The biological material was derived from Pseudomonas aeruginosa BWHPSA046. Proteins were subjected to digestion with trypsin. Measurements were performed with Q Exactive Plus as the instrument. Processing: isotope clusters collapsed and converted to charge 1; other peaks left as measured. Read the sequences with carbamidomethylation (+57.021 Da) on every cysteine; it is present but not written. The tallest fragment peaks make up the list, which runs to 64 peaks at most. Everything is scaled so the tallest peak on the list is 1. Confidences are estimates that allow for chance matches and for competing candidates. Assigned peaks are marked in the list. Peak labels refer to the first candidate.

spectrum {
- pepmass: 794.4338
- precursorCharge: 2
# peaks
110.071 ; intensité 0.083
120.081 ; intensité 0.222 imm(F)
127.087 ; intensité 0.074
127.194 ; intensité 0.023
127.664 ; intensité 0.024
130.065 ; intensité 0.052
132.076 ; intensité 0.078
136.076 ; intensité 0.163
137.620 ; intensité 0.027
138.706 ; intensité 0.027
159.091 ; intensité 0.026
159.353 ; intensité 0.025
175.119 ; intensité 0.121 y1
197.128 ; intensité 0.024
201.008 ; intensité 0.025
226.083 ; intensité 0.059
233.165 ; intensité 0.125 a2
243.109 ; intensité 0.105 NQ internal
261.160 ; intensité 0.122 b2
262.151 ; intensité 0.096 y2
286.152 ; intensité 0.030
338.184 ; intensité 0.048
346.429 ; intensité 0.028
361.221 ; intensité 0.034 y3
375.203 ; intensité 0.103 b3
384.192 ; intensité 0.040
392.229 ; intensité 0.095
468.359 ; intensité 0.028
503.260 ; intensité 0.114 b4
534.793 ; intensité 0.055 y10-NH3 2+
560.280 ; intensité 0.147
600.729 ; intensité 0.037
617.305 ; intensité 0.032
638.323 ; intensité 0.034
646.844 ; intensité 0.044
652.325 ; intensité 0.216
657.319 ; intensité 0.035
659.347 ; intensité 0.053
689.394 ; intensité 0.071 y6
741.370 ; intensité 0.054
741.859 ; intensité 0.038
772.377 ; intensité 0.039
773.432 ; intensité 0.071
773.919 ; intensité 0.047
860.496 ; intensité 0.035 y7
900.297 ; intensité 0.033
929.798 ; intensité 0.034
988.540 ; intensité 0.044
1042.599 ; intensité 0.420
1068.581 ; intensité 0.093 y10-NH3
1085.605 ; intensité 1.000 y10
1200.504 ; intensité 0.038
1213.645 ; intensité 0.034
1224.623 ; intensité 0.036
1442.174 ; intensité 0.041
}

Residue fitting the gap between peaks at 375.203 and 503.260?
For a gap of 128.057, the match is glutamine (Q), with residue mass 128.059.

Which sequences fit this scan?
  FLNQPGAK(carb)QSLVSR (90%)

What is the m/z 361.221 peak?
The signal at m/z 361.221 corresponds to y3, namely the last 3 residues (VSR), charge 1+.

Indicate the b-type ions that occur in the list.
b2, b3 and b4.

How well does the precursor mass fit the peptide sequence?
The m/z calculates to 794.4337, so the error is +0.1 ppm.